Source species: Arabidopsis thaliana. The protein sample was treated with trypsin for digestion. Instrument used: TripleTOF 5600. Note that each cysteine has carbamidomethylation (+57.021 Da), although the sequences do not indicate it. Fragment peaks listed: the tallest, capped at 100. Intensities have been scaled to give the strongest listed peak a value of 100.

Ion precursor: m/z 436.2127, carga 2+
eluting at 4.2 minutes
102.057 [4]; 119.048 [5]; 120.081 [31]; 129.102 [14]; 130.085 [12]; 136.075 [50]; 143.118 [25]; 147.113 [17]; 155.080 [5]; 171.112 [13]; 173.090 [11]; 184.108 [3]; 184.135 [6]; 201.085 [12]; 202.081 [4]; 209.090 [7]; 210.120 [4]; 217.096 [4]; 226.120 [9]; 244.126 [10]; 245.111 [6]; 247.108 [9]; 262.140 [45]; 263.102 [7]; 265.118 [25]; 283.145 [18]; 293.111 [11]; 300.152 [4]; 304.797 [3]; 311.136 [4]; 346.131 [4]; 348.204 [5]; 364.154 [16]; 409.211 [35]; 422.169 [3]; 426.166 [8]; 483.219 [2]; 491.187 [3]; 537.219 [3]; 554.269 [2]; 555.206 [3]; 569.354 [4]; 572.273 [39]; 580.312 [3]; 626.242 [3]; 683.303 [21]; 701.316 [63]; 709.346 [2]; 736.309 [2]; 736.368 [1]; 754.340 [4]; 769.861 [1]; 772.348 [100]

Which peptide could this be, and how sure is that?
VAEYFDK (confident)

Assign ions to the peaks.
120.081 [F immonium], 129.102 [y1-H2O+], 130.085 [y1-NH3+], 136.075 [Y immonium], 143.118 [a2+], 147.113 [y1+], 171.112 [b2+], 244.126 [y2-H2O+], 245.111 [y2-NH3+], 262.140 [y2+], 263.102 [internal FD], 265.118 [internal EY-CO], 293.111 [internal EY], 300.152 [b3+], 409.211 [y3+], 426.166 [internal YFD], 554.269 [y4-H2O+], 555.206 [internal EYFD], 572.273 [y4+], 683.303 [y5-H2O+], 701.316 [y5+], 754.340 [y6-H2O+], 772.348 [y6+]

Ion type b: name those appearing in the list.
b2 and b3.

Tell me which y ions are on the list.
y1, y2, y3, y4, y5 and y6.